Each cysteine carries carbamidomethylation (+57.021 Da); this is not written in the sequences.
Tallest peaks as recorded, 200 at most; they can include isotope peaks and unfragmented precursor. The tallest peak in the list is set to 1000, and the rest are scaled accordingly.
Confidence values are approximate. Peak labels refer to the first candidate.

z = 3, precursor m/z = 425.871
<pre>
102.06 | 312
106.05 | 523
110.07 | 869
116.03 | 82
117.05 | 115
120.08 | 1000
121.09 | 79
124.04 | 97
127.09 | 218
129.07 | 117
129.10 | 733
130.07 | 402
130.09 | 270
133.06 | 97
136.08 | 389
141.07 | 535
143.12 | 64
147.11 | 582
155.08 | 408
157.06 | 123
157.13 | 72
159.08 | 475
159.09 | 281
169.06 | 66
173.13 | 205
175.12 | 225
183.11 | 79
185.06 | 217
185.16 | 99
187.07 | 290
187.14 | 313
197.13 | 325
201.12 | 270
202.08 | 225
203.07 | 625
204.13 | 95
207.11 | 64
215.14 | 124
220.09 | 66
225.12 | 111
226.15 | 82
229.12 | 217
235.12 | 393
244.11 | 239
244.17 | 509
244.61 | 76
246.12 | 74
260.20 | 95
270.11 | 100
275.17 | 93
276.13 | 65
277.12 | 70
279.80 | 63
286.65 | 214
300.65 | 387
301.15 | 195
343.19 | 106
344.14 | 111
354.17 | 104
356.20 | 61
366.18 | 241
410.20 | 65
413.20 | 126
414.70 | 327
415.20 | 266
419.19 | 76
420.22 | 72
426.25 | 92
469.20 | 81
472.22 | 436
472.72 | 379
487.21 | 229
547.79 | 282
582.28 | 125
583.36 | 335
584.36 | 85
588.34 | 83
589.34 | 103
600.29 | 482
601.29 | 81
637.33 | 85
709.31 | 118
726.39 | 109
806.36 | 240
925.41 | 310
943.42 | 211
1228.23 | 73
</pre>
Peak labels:
  106.05 y1 +S
  220.09 y2 +N
  235.12 b2 +HP
  487.21 b4 +HD
  244.11 b4 2+
  600.29 b5 +I
  300.65 b5 2+
  414.70 b7 2+ +ID
  943.42 b8 +D
  472.22 b8 2+
  202.08 y2-H2O
  203.07 y2-NH3
  354.17 b3-H2O
  469.20 b4-H2O
  582.28 b5-H2O
  925.41 b8-H2O
  344.14 IDD internal
  366.18 HDI internal
  110.07 imm H
  244.61 b4 2+ 13C
  301.15 b5 2+ 13C
  415.20 b7 2+ 13C
  472.72 b8 2+ 13C
  601.29 b5 13C
Top hit: HPHDIIDDINS (prob. 99%)
Elemental formula: C54H82N16O20
Monoisotopic mass: 1274.5891 Da
Matched intensity: 36%
Source protein: Large ribosomal subunit protein uL11 (RPL12, P30050)
Residues: 147-157
Protein's organism: Homo sapiens
Observed mass: 1274.591 Da

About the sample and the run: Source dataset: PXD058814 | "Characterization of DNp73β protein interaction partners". organism=Homo sapiens. The sample: strain: Saos-2; material: cells; genotype: adenoviral overexpression of DNp73beta; extract: co-immunoprecipitate. Protein cleavage by trypsin. The mass spectrometer used was Q Exactive HF, with HCD as the fragmentation method.